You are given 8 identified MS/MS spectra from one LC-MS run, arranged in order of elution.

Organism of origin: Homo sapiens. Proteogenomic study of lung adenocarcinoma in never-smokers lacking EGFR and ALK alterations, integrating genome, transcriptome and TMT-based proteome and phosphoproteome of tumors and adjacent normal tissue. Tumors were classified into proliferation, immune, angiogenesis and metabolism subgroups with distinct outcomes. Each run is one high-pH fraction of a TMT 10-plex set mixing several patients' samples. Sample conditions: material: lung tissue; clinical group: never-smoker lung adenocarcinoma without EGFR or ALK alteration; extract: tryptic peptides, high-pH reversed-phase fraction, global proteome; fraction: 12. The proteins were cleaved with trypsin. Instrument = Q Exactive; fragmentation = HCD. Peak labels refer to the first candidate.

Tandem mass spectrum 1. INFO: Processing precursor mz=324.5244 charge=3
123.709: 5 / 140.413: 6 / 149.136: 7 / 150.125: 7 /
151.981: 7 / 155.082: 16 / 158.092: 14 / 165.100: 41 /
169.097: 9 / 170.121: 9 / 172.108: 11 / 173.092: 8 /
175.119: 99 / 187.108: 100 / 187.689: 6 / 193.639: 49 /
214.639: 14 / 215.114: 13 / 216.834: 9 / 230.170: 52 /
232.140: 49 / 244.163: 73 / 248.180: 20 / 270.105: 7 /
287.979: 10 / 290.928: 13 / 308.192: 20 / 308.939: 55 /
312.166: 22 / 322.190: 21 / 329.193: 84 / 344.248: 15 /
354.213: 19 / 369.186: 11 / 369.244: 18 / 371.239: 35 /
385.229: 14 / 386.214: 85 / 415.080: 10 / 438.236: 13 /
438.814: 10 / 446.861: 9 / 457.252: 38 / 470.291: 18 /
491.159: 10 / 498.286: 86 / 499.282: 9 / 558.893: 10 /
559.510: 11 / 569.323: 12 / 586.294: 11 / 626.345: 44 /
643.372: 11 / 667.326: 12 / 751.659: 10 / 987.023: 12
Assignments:
* 175.12 = y(1)
* 232.14 = y(2)
* 329.19 = y(3)
* 165.10 = y(3) 2+
* 386.21 = y(4)
* 457.25 = y(5)
* 586.29 = y(6)
* 193.64 = b(1) 2+
* 643.37 = b(4)
* 322.19 = b(4) 2+
* 158.09 = y(1)-NH3
* 215.11 = y(2)-NH3
* 312.17 = y(3)-NH3
* 369.19 = y(4)-NH3
* 498.29 = b(2)-NH3
* 569.32 = b(3)-NH3
* 626.35 = b(4)-NH3
* 155.08 = int(GP)
* 230.17 = whole tag
Ranked matches:
  [TMT6plex]-REAGPGR 99%
Mass error: +0.3 ppm

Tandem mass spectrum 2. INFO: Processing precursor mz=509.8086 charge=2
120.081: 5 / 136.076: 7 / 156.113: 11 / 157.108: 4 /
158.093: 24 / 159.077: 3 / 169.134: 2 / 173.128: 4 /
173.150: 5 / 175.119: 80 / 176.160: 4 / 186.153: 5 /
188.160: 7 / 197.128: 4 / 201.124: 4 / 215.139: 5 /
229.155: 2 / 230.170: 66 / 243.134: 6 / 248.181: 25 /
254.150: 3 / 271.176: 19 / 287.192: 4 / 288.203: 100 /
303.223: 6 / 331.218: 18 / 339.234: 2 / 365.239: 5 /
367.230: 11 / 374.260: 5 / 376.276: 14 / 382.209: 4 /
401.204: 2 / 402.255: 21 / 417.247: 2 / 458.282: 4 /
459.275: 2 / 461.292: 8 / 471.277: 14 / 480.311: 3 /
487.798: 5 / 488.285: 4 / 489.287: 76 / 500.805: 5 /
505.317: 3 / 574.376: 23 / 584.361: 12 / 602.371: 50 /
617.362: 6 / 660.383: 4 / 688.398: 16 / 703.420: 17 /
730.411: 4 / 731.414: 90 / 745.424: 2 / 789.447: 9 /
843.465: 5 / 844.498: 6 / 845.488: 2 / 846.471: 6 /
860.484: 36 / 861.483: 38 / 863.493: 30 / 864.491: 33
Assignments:
* 175.12 = y(1)
* 288.20 = y(2)
* 417.25 = y(3)
* 617.36 = y(5)
* 688.40 = y(6)
* 331.22 = b(1)
* 402.26 = b(2)
* 489.29 = b(3)
* 602.37 = b(4)
* 731.41 = b(5)
* 844.50 = b(6)
* 157.11 = y(1)-H2O
* 158.09 = y(1)-NH3
* 271.18 = y(2)-NH3
* 471.28 = b(3)-H2O
* 584.36 = b(4)-H2O
* 303.22 = a(1)
* 374.26 = a(2)
* 461.29 = a(3)
* 574.38 = a(4)
* 703.42 = a(5)
* 500.81 = prec-H2O 2+
* 159.08 = int(AS)
* 173.13 = int(SI-CO)
* 201.12 = int(SI)
* 215.14 = int(IE-CO)
* 243.13 = int(IE)
* 401.20 = int(ASIE)
* 230.17 = whole tag
Ranked matches:
  [TMT6plex]-TASIELR 90%
  [TMT6plex]-TASLEIR 5%
Mass error: +0.5 ppm

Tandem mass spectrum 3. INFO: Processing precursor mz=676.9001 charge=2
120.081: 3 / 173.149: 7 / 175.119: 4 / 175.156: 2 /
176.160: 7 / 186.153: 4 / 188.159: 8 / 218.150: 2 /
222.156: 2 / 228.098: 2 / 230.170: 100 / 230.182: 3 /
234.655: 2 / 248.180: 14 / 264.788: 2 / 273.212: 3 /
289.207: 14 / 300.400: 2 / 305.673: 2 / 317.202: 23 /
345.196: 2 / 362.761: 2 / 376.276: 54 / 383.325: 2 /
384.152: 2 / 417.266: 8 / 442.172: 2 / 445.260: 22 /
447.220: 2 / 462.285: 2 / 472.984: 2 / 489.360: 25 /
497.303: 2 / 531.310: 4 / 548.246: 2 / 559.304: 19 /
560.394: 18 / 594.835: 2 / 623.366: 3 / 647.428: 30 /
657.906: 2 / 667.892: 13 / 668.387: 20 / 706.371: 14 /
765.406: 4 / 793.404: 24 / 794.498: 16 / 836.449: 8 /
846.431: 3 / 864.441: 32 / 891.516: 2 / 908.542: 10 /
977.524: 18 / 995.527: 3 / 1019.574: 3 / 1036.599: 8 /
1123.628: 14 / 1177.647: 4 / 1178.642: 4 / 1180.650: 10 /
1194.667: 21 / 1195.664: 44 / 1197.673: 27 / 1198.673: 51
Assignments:
* 376.28 = y(1)
* 489.36 = y(2)
* 560.39 = y(3)
* 647.43 = y(4)
* 794.50 = y(5)
* 908.54 = y(6)
* 1036.60 = y(7)
* 317.20 = b(1)
* 445.26 = b(2)
* 559.30 = b(3)
* 706.37 = b(4)
* 793.40 = b(5)
* 864.44 = b(6)
* 977.52 = b(7)
* 891.52 = y(6)-NH3
* 1019.57 = y(7)-NH3
* 846.43 = b(6)-H2O
* 289.21 = a(1)
* 417.27 = a(2)
* 531.31 = a(3)
* 765.41 = a(5)
* 836.45 = a(6)
* 667.89 = prec-H2O 2+
* 668.39 = prec-NH3 2+
* 120.08 = immonium F
* 230.17 = whole tag
Ranked matches:
  [TMT6plex]-SQNFSALK[TMT6plex] 99%
Mass error: -0.7 ppm

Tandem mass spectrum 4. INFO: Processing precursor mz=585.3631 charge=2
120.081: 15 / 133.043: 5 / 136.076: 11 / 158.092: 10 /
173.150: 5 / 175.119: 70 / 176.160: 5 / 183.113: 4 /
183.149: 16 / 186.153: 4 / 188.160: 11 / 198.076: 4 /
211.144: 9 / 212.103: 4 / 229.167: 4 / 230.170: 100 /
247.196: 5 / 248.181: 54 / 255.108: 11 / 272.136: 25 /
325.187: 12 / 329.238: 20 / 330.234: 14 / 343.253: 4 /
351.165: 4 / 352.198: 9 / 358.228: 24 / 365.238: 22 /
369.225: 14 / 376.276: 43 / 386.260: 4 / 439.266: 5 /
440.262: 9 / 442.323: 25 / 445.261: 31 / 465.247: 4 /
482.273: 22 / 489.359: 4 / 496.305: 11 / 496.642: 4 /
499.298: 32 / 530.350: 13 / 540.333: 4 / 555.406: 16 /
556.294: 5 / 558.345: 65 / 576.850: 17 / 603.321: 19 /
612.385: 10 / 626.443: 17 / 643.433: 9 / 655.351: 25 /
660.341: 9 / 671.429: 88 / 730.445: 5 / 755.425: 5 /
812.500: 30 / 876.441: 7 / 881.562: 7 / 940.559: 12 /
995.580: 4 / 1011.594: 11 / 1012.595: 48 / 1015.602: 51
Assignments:
* 175.12 = y(1)
* 499.30 = y(4)
* 612.39 = y(5)
* 812.50 = y(7)
* 358.23 = b(1)
* 445.26 = b(2)
* 558.35 = b(3)
* 671.43 = b(4)
* 881.56 = b(6)
* 158.09 = y(1)-NH3
* 272.14 = y(2)-NH3
* 482.27 = y(4)-NH3
* 540.33 = b(3)-H2O
* 330.23 = a(1)
* 530.35 = a(3)
* 643.43 = a(4)
* 576.85 = prec-NH3 2+
* 325.19 = int(PIN)
* 230.17 = whole tag
Ranked matches:
  [TMT6plex]-QSLLPINR 99%
Mass error: -1.2 ppm

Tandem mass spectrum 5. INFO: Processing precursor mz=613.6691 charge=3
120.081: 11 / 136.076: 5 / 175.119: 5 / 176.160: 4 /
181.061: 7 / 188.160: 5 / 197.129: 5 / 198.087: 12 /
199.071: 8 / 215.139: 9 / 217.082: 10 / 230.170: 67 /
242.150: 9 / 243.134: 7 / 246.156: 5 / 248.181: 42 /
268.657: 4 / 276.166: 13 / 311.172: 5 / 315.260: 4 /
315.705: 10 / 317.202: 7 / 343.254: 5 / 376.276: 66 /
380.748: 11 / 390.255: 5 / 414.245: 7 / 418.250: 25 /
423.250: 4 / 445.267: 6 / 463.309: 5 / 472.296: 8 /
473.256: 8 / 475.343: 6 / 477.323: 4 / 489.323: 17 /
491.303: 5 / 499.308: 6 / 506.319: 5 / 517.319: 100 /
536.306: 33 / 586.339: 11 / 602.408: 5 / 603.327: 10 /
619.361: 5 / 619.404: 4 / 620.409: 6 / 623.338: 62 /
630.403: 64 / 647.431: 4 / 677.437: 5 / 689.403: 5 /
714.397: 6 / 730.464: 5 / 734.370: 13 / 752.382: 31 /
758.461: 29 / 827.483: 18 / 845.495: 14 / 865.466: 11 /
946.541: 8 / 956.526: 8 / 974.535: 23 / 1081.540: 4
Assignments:
* 376.28 = y(1)
* 536.31 = y(2)
* 268.66 = y(2) 2+
* 623.34 = y(3)
* 752.38 = y(4)
* 865.47 = y(5)
* 1081.54 = y(7)
* 317.20 = b(1)
* 418.25 = b(2)
* 517.32 = b(3)
* 630.40 = b(4)
* 758.46 = b(5)
* 845.50 = b(6)
* 974.54 = b(7)
* 734.37 = y(4)-H2O
* 499.31 = b(3)-H2O
* 827.48 = b(6)-H2O
* 956.53 = b(7)-H2O
* 390.26 = a(2)
* 489.32 = a(3)
* 602.41 = a(4)
* 730.46 = a(5)
* 946.54 = a(7)
* 199.07 = int(SE-H2O)
* 215.14 = int(EL-CO)
* 217.08 = int(SE)
* 242.15 = int(LQ)
* 243.13 = int(EL)
* 230.17 = whole tag
Ranked matches:
  [TMT6plex]-STVLQSELESC[Carbamidomethyl]K[TMT6plex] 99%
Mass error: -0.3 ppm

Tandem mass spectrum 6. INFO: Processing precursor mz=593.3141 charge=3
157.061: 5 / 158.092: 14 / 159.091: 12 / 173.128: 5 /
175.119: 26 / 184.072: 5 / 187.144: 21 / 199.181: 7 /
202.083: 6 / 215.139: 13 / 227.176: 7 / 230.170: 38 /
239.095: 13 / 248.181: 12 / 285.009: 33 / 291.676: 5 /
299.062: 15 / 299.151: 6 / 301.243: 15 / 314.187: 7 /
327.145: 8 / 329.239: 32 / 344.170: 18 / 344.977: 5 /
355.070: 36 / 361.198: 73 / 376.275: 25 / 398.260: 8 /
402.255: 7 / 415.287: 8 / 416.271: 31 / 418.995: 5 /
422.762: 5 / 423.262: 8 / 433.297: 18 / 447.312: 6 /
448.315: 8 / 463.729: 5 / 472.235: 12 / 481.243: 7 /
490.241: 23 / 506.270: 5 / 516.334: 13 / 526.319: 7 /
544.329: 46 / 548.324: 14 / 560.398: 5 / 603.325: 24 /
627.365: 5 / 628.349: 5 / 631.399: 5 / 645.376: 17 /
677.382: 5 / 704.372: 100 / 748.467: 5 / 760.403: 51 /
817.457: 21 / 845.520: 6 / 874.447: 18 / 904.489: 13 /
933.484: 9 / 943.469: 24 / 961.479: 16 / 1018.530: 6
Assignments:
* 175.12 = y(1)
* 361.20 = y(2)
* 490.24 = y(3)
* 603.33 = y(4)
* 704.37 = y(5)
* 817.46 = y(6)
* 904.49 = y(7)
* 1018.53 = y(8)
* 329.24 = b(1)
* 416.27 = b(2)
* 544.33 = b(3)
* 645.38 = b(4)
* 760.40 = b(5)
* 874.45 = b(6)
* 961.48 = b(7)
* 158.09 = y(1)-NH3
* 344.17 = y(2)-NH3
* 398.26 = b(2)-H2O
* 526.32 = b(3)-H2O
* 627.37 = b(4)-H2O
* 628.35 = b(4)-NH3
* 943.47 = b(7)-H2O
* 301.24 = a(1)
* 516.33 = a(3)
* 933.48 = a(7)
* 184.07 = int(NS-H2O)
* 187.14 = int(IT-CO)
* 202.08 = int(NS)
* 215.14 = int(IT)
* 159.09 = immonium W
* 230.17 = whole tag
Ranked matches:
  [TMT6plex]-VSQTDNSITLEWR 99%
Mass error: -0.3 ppm

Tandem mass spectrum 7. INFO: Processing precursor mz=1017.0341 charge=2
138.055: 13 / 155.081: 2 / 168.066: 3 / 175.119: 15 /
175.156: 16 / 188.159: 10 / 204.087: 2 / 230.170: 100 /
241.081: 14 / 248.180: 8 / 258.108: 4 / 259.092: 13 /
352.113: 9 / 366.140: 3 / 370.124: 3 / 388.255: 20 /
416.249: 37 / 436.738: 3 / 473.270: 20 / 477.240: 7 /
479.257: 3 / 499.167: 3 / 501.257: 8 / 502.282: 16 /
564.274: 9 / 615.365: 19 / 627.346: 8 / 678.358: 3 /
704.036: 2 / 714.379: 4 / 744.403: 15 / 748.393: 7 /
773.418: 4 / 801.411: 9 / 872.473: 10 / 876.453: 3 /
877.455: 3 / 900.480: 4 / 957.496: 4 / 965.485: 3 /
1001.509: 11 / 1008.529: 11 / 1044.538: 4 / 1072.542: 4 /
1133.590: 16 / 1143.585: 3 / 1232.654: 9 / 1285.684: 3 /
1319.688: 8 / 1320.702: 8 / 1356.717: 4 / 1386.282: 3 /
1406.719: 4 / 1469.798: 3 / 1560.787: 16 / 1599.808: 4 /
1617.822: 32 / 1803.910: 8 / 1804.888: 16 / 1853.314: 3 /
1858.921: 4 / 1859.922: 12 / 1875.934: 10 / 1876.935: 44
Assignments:
* 175.12 = y(1)
* 477.24 = y(4)
* 564.27 = y(5)
* 748.39 = y(7)
* 876.45 = y(8)
* 1133.59 = y(11)
* 1232.65 = y(12)
* 1319.69 = y(13)
* 1406.72 = y(14)
* 1560.79 = y(16)
* 1617.82 = y(17)
* 416.25 = b(1)
* 473.27 = b(2)
* 627.35 = b(4)
* 714.38 = b(5)
* 801.41 = b(6)
* 900.48 = b(7)
* 957.50 = b(8)
* 1044.54 = b(9)
* 1285.68 = b(11)
* 1356.72 = b(12)
* 1469.80 = b(13)
* 1599.81 = y(17)-H2O
* 388.26 = a(1)
* 773.42 = a(6)
* 1008.53 = prec-NH3 2+
* 230.17 = whole tag
* 877.46 = y(8) isotope
* 1320.70 = y(13) isotope
Ranked matches:
  [TMT6plex]-WGPGSSVGSLQALSSSQR 99%
Mass error: -0.2 ppm

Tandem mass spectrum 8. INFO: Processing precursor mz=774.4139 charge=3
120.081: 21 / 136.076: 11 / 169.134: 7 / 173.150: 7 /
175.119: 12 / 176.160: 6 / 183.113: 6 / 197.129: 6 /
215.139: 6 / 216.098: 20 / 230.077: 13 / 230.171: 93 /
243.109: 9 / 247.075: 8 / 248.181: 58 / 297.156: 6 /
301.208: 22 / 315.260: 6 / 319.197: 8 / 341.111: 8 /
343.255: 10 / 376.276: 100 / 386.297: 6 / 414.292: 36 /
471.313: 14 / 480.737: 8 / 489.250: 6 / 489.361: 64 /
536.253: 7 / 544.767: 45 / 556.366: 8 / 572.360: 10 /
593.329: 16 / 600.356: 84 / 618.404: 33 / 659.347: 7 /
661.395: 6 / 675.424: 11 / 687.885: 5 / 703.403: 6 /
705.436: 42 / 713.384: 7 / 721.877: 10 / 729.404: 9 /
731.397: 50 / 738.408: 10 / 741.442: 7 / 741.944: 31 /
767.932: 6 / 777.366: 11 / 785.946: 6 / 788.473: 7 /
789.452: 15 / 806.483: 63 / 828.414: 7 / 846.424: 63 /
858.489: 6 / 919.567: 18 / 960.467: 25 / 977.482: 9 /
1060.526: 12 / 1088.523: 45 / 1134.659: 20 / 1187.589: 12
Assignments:
* 376.28 = y(1)
* 489.36 = y(2)
* 618.40 = y(3)
* 705.44 = y(4)
* 806.48 = y(5)
* 919.57 = y(6)
* 1134.66 = y(8)
* 301.21 = b(1)
* 414.29 = b(2)
* 471.31 = b(3)
* 600.36 = b(4)
* 731.40 = b(5)
* 846.42 = b(6)
* 960.47 = b(7)
* 1088.52 = b(8)
* 1187.59 = b(9)
* 788.47 = y(5)-H2O
* 789.45 = y(5)-NH3
* 713.38 = b(5)-H2O
* 828.41 = b(6)-H2O
* 386.30 = a(2)
* 572.36 = a(4)
* 703.40 = a(5)
* 1060.53 = a(8)
* 197.13 = int(LT-H2O)
* 215.14 = int(LT)
* 216.10 = int(SQ)
* 230.08 = int(DN)
* 243.11 = int(NQ)
* 247.08 = int(MD)
* 230.17 = whole tag
Ranked matches:
  [TMT6plex]-AIGEMDNQVSQLTSELK[TMT6plex] 90%
Mass error: -6.5 ppm